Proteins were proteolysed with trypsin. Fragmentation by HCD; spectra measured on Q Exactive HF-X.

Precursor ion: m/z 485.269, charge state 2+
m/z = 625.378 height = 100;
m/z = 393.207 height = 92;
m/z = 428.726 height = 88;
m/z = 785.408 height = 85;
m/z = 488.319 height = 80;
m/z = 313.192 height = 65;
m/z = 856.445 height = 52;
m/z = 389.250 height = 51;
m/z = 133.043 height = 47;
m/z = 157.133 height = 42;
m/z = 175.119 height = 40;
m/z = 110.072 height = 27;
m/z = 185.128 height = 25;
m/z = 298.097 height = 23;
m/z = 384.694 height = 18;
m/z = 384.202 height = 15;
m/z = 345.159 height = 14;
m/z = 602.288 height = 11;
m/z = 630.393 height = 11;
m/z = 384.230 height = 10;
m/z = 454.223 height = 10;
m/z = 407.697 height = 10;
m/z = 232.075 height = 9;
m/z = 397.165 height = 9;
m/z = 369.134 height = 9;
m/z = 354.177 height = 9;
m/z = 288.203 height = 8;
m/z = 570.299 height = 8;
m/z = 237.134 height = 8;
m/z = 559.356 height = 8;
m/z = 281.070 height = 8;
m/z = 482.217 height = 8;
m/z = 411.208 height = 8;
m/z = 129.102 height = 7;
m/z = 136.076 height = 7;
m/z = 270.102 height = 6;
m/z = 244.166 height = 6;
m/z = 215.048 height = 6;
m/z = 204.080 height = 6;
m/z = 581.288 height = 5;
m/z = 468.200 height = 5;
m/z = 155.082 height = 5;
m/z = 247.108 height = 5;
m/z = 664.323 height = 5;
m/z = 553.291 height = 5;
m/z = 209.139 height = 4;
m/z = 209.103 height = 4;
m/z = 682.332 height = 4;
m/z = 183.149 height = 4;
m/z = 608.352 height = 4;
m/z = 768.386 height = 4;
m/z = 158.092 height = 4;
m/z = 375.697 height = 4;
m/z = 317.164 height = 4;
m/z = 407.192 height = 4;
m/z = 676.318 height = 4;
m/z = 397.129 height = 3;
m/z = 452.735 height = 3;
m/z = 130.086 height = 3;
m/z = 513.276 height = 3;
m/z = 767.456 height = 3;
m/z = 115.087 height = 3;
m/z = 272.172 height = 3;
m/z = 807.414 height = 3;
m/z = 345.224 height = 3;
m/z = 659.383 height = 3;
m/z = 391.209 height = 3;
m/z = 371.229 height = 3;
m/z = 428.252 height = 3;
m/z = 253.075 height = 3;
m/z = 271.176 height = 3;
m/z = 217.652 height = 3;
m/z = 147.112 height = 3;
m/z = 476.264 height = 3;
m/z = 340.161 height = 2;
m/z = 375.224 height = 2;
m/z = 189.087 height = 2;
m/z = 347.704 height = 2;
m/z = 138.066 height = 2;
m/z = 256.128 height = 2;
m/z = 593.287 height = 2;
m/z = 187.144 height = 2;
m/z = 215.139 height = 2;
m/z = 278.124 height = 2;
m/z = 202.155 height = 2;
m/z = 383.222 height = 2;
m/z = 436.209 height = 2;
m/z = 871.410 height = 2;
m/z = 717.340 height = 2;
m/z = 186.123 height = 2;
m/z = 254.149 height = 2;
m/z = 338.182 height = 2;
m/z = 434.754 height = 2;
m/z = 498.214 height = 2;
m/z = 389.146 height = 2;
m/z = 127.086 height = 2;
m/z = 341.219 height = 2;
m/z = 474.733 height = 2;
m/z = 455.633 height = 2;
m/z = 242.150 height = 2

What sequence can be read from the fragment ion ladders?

Charge 2+ and m/z 485.269 put the neutral mass of the precursor at 968.523 Da.

y series, read from the C-terminus, beginning at water plus a proton (19.018):
y1 175.119: +156.101 = R
y2 288.203: +113.084 = L/I
y3 389.250: +101.047 = T
y4 488.319: +99.069 = V
y5 625.378: +137.059 = H
y6 785.408: +160.030 = C(+57.02)
y7 856.445: +71.037 = A
MH+ minus the last y ion: 113.09 = L/I

b ladder from the N-terminus, baseline proton = 1.007:
b2 185.128: +184.121 = a gap consistent with A + L/I
b3 345.159: +160.031 = C(+57.02)
b4 482.217: +137.058 = H
b5 581.288: +99.071 = V
b6 682.332: +101.044 = T
Gap from the last b ion to MH+ - H2O: 269.19 = a gap consistent with L/I + R

With a calculated mass of 968.523 Da, IAC(cam)HVTIR is the matched peptide. Note that the steps do not separate L from I.

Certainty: 99%
Assigned peaks:
* 625.378 = y5
* 393.207 = y6++
* 428.726 = y7++
* 785.408 = y6
* 488.319 = y4
* 313.192 = y5++
* 856.445 = y7
* 389.250 = y3
* 133.043 = imm(C(cam))
* 157.133 = a2
* 175.119 = y1
* 110.072 = imm(H)
* 185.128 = b2
* 298.097 = int C(cam)H
* 384.694 = y6-NH3++
* 384.202 = y6-H2O++
* 345.159 = b3
* 454.223 = a4
* 232.075 = int AC(cam)
* 397.165 = int C(cam)HV
* 369.134 = int AC(cam)H
* 288.203 = y2
* 237.134 = int HV
* 482.217 = b4
* 270.102 = int C(cam)H-CO
* 204.080 = int AC(cam)-CO
* 581.288 = b5
* 468.200 = int AC(cam)HV
* 664.323 = b6-H2O
* 553.291 = a5
* 209.139 = int HV-CO
* 682.332 = b6
* 608.352 = y5-NH3
* 768.386 = y6-NH3
* 158.092 = y1-NH3
* 317.164 = a3
* 271.176 = y2-NH3
* 476.264 = precursor-H2O++
* 187.144 = int TI-CO
* 215.139 = int TI
* 338.182 = int HVT
* 498.214 = int C(cam)HVT